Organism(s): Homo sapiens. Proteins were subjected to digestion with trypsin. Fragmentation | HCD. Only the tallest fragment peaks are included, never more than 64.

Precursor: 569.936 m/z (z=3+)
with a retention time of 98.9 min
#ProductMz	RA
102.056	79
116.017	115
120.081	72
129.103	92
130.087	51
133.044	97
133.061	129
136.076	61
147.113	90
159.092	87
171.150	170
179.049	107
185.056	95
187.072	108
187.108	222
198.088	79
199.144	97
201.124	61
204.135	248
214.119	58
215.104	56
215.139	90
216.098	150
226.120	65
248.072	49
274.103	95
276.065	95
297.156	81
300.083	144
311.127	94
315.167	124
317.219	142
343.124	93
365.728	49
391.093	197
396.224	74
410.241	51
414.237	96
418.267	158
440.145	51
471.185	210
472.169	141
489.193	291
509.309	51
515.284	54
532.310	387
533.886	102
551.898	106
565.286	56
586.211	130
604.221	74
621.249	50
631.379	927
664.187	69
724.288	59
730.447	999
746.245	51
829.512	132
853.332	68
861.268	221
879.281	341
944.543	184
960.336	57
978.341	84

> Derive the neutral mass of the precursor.
It is 1706.786 Da, since (m/z − 1.00728) × 3 gives that value.

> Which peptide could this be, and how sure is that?
QSSGEN[Deamidated]C[Carbamidomethyl]DVVVNTLGK
Probability correct: 99%

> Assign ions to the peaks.
* 102.06 = immonium E
* 129.10 = y1-H2O
* 130.09 = y1-NH3
* 133.04 = immonium C(cam)
* 147.11 = y1
* 171.15 = int VV-CO
* 187.07 = int GE
* 187.11 = y2-NH3
* 198.09 = b2-H2O
* 199.14 = int VV
* 201.12 = y4-NH3++
* 204.14 = y2
* 214.12 = int VN
* 215.10 = int DV
* 215.14 = int TL
* 216.10 = b2
* 248.07 = int N[Deamidated]C[Carbamidomethyl]-CO
* 274.10 = int SGE
* 276.07 = int N[Deamidated]C[Carbamidomethyl]
* 297.16 = int VNT-H2O
* 315.17 = int VNT
* 317.22 = y3
* 343.12 = b4-NH3
* 365.73 = y7++
* 391.09 = int N[Deamidated]C[Carbamidomethyl]D
* 414.24 = int VVNT
* 418.27 = y4
* 471.19 = b5-H2O
* 472.17 = b5-NH3
* 489.19 = b5
* 515.28 = y5-NH3
* 532.31 = y5
* 586.21 = b6-H2O
* 604.22 = b6
* 631.38 = y6
* 730.45 = y7
* 746.25 = b7-H2O
* 829.51 = y8
* 861.27 = b8-H2O
* 879.28 = b8
* 944.54 = y9
* 960.34 = b9-H2O
* 978.34 = b9